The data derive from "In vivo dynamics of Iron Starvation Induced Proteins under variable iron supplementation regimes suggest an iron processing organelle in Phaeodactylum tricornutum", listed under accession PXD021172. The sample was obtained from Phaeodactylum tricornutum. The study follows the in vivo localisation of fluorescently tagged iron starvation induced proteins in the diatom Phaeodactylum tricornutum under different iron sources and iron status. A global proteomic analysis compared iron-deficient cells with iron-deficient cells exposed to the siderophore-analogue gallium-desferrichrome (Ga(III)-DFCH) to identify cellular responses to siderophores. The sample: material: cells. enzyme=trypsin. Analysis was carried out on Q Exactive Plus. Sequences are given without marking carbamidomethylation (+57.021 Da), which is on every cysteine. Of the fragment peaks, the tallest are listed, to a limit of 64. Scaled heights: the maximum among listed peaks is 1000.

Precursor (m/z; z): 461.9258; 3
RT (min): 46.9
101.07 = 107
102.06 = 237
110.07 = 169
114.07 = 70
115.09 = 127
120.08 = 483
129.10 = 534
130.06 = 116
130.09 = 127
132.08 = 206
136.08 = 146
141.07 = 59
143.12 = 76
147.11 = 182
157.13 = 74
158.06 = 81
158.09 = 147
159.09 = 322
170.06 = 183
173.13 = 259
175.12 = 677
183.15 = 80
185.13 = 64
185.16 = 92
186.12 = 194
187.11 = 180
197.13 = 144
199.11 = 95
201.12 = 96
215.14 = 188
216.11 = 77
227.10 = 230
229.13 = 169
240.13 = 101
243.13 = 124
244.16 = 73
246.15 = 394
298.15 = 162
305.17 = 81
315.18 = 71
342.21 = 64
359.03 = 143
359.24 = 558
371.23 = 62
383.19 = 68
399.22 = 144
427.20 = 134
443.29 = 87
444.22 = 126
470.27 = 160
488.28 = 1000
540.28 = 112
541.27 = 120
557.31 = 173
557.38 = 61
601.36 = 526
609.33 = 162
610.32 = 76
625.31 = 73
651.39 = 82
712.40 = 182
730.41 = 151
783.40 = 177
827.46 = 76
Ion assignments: immonium E at 102.06; internal LA-CO at 157.13; b2++ at 158.09; immonium W at 159.09; y1 at 175.12; internal LA at 185.13; internal PE-CO at 199.11; internal EL-CO at 215.14; internal PE at 227.10; y2-NH3 at 229.13; internal EL at 243.13; y2 at 246.15; b2-NH3 at 298.15; b2 at 315.18; y3-NH3 at 342.21; y3 at 359.24; internal KEL at 371.23; b3-NH3 at 427.20; b3 at 444.22; y4-H2O at 470.27; y4 at 488.28; b4-NH3 at 540.28; b4 at 557.31; y5 at 601.36; y6-H2O at 712.40; y6 at 730.41; b6 at 783.40; y7 at 827.46
Possible sequences:
1. WKELPEIELAR (prob. 99%)
Chemical formula: C64H102N16O18
Explained intensity: 56%
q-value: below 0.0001
From protein: HMG box domain-containing protein (PTTT1_LOCUS46996, A0A8J9X7N9)
Position in protein: 101-111
Organism: Phaeodactylum tricornutum
Neutral mass: 1382.756 Da